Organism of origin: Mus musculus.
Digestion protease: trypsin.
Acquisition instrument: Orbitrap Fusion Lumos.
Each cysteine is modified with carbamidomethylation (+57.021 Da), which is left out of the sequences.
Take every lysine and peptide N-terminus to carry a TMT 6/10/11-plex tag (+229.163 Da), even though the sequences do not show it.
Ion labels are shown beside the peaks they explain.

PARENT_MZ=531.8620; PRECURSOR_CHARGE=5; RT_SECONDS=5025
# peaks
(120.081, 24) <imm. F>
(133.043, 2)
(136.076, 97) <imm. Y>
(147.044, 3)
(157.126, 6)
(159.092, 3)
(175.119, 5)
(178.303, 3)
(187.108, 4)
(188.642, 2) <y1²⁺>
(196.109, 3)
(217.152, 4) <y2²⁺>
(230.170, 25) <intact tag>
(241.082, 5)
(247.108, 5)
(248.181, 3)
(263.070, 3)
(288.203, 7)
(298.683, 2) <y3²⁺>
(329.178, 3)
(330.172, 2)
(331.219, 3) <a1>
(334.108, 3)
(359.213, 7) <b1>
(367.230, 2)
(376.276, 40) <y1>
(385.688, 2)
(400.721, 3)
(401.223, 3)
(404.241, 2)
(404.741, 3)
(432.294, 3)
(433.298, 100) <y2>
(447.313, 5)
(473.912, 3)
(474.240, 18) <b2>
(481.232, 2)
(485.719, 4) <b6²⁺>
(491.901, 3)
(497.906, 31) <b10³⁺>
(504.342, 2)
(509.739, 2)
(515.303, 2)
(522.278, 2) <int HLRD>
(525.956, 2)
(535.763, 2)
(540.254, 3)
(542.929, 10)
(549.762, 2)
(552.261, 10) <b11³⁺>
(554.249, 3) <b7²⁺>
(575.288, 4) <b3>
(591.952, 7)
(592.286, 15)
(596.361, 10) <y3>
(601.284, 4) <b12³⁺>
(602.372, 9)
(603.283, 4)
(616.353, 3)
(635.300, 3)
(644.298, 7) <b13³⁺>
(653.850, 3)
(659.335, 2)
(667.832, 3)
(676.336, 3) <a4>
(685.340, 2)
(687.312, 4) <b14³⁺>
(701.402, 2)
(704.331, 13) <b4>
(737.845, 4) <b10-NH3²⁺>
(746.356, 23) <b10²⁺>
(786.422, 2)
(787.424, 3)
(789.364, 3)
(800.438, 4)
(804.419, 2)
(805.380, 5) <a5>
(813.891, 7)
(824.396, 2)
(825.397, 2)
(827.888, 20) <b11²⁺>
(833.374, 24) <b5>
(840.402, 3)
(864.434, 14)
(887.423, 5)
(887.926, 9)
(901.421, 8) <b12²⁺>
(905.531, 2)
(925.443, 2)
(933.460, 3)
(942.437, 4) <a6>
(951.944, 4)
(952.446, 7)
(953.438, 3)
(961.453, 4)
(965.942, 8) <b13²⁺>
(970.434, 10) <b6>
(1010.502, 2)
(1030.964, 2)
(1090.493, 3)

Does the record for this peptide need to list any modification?
No, there is none to report.

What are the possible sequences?
EDTEEHHLRDYFEEYGK (prob. 0.99)